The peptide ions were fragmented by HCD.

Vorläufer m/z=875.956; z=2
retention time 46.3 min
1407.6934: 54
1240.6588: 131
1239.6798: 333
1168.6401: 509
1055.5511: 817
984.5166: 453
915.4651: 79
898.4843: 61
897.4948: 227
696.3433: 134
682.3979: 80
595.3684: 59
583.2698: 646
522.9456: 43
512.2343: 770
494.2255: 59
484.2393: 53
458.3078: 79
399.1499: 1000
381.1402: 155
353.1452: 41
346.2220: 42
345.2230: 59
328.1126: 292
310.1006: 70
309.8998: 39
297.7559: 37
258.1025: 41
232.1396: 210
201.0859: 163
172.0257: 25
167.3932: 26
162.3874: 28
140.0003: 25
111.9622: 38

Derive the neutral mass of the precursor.
Applying (m/z − 1.00728) × 2 yields 1749.897 Da.

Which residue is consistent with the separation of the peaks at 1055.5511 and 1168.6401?
Delta = 113.0890; match: leucine or isoleucine (L/I) (residue mass 113.0841).

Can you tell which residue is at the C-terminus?
Arginine, R.

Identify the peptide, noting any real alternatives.
(-17.03)-QSEALALASSQSHLLGR - 99%

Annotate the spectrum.
201.0859 is int EA | 232.1396 is y2 | 310.1006 is b3-H2O | 328.1126 is b3 | 345.2230 is y3 | 381.1402 is b4-H2O | 399.1499 is b4 | 458.3078 is y4 | 484.2393 is a5 | 494.2255 is b5-H2O | 512.2343 is b5 | 583.2698 is b6 | 595.3684 is y5 | 682.3979 is y6 | 897.4948 is y8 | 984.5166 is y9 | 1055.5511 is y10 | 1168.6401 is y11 | 1239.6798 is y12